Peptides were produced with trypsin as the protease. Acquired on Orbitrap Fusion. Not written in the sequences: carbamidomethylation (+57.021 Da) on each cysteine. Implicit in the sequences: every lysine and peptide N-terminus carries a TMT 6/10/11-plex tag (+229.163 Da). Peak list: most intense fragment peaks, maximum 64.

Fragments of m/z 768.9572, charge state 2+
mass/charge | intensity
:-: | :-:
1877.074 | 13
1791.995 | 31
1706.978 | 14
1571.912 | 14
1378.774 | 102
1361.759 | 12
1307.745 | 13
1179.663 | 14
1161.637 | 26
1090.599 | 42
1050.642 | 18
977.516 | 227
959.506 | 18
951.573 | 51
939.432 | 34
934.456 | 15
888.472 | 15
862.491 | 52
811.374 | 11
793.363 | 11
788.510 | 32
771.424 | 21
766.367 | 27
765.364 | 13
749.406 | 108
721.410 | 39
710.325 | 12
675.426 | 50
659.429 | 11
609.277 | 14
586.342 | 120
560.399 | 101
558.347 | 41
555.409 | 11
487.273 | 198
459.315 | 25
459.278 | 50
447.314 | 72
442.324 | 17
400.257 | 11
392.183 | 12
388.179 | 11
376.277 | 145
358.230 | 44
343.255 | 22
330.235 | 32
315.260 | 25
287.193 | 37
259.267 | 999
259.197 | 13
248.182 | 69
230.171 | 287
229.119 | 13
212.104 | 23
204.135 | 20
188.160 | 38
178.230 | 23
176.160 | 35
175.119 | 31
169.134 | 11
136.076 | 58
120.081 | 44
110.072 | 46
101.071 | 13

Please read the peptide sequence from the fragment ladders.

A precursor at m/z 768.9572 with charge 2+ means a neutral mass of 1535.900 Da.

In the y series, reading runs from the C-terminus and begins at water plus a proton (19.018):
y1 376.277: +357.259 = K(+229.16)
y2 447.314: +71.037 = A
y3 560.399: +113.085 = L/I
y4 675.426: +115.027 = D
y5 788.510: +113.084 = L/I
y6 951.573: +163.063 = Y
y7 1050.642: +99.069 = V
Step from the last y ion to MH+: 486.27 = a gap (could be A + W, or C(+57.02) + P, or E + Q, after taking off the terminal +229.16, in either order)

Reading the b ions from the N-terminus, with a proton (1.007) as the start:
b1 287.193: +286.186 = G with the terminal +229.16
b2 358.230: +71.037 = A
b3 487.273: +129.043 = E
b4 586.342: +99.069 = V
b5 749.406: +163.064 = Y
b6 862.491: +113.085 = L/I
b7 977.516: +115.025 = D
b8 1090.599: +113.083 = L/I
b9 1161.637: +71.038 = A
Remainder from the last b ion to MH+ minus water: 357.26 = K(+229.16)

It matches GAEVYLDLAK, which is 1535.896 Da by calculation. These steps cannot tell L from I.

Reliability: 99%
Matched peaks: 376.277: y(1) +K, 447.314: y(2) +A, 560.399: y(3) +L, 675.426: y(4) +D, 788.510: y(5) +L, 951.573: y(6) +Y, 1050.642: y(7) +V, 287.193: b(1) +G, 358.230: b(2) +A, 487.273: b(3) +E, 586.342: b(4) +V, 749.406: b(5) +Y, 862.491: b(6) +L, 977.516: b(7) +D, 1090.599: b(8) +L, 1161.637: b(9) +A, 959.506: b(7)-H2O, 259.197: a(1), 330.235: a(2), 459.278: a(3), 558.347: a(4), 721.410: a(5), 229.119: EV internal, 392.183: EVY internal, 136.076: imm Y, 230.171: cleaved tag